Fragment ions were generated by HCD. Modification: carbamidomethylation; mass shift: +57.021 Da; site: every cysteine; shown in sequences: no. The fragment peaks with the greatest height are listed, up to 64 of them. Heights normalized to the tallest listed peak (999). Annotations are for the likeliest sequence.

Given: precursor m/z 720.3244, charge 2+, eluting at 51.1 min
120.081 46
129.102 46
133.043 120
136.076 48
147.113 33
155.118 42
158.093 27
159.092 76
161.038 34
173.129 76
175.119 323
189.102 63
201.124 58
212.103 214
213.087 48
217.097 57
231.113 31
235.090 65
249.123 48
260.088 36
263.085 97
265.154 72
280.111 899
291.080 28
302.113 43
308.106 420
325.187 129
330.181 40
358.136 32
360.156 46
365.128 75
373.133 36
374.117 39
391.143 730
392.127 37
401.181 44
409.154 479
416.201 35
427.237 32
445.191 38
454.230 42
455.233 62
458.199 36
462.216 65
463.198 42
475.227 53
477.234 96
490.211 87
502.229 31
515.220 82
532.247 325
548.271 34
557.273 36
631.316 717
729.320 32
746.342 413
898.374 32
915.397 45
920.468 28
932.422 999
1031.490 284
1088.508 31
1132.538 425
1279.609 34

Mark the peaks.
175.119 [y1 +R]; 475.227 [y4 +GQD]; 532.247 [y5 +G]; 631.316 [y6 +V]; 746.342 [y7 +D]; 932.422 [y8 +W]; 1031.490 [y9 +V]; 1132.538 [y10 +T]; 1279.609 [y11 +F]; 308.106 [b2 +CF]; 409.154 [b3 +T]; 158.093 [y1-NH3]; 401.181 [y3-NH3]; 458.199 [y4-NH3]; 515.220 [y5-NH3]; 729.320 [y7-NH3]; 915.397 [y8-NH3]; 391.143 [b3-H2O]; 490.211 [b4-H2O]; 133.043 [a1]; 280.111 [a2]; 173.129 [int. TV-CO]; 201.124 [int. TV]; 231.113 [int. FT-H2O]; 249.123 [int. FT]; 302.113 [int. WD]; 358.136 [int. GGQD]; 502.229 [int. TVWD]; 120.081 [Imm-F]; 159.092 [Imm-W]

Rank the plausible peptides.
{"CFTVWDVGGQDR": 0.99}

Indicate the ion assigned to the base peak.
That peak, m/z 932.422, is y8: the last 8 residues (WDVGGQDR), charge 1+.

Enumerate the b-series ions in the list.
b2 and b3.

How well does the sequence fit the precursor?
The error is +3.0 ppm relative to the theoretical m/z of 720.3223.